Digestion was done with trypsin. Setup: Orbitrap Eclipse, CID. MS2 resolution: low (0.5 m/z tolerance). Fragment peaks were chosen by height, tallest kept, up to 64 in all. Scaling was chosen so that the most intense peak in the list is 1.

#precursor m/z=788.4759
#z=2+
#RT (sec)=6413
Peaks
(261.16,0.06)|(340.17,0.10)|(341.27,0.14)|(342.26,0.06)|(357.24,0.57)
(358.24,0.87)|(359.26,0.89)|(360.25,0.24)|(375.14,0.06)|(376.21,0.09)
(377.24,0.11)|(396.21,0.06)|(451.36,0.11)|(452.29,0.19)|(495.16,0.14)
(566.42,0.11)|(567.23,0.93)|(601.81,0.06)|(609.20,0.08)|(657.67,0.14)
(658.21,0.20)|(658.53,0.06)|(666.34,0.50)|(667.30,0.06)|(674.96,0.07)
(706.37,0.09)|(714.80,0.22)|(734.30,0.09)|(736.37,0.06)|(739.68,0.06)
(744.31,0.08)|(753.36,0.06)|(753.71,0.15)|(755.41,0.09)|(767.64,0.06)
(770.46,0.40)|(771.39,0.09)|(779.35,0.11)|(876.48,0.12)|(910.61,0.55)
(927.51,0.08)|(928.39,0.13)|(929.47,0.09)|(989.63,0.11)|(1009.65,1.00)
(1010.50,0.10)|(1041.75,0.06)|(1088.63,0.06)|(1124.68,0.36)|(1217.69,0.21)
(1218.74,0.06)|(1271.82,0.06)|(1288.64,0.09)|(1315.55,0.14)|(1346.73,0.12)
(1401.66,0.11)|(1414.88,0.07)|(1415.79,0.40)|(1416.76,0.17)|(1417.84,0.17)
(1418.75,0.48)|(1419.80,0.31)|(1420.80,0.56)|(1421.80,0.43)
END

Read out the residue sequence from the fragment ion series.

Precursor m/z 788.4759, charge 2+, neutral mass 1574.937 Da.

In the y series, reading runs from the C-terminus and begins at water plus a proton (19.018):
y ion 359.26: +340.24 = a gap, left open
y ion 910.61: +551.35 = a gap, left open
y ion 1009.65: +99.04 = V
y ion 1124.68: +115.03 = D
From the end of the y ladder to the whole peptide (MH+): 451.26 = F with the terminal +304.21

b fragments, read from the N-terminus, starting with one proton (1.007):
b1 452.29: +451.28 = F with the terminal +304.21
b2 567.23: +114.94 = D
b3 666.34: +99.11 = V
b5 876.48: +210.14 = a gap that may be L/I + P (this step gives no order)
b6 989.63: +113.15 = L/I
b7 1088.63: +99.00 = V
b8 1217.69: +129.06 = E
b9 1288.64: +70.95 = A
Difference between MH+ less water and the last b ion: 269.29 = a gap that may be L/I + R (this step gives no order)

Result: (tmtpro)-FDV[gap 210.14]LVEA[gap 269.29], incomplete where a mass is shown. Each L may be isoleucine.

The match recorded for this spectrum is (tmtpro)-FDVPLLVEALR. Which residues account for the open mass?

- PL: calculated 210.137, observed 210.14
- LR: calculated 269.185, observed 269.29
Total: 1574.936 Da calculated, 1574.937 Da from the precursor.

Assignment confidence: 0.99
Peak labels: y3-H2O (341.27), y3 (359.26), y3 isotope (360.25), b1 (452.29), b2 (567.23), b3 (666.34), b3 isotope (667.30), prec-H2O++ (779.35), b5 (876.48), y8 (910.61), b6 (989.63), y9 (1009.65), y9 isotope (1010.50), b7 (1088.63), y10 (1124.68), b8 (1217.69), b8 isotope (1218.74), b9-NH3 (1271.82), b9 (1288.64)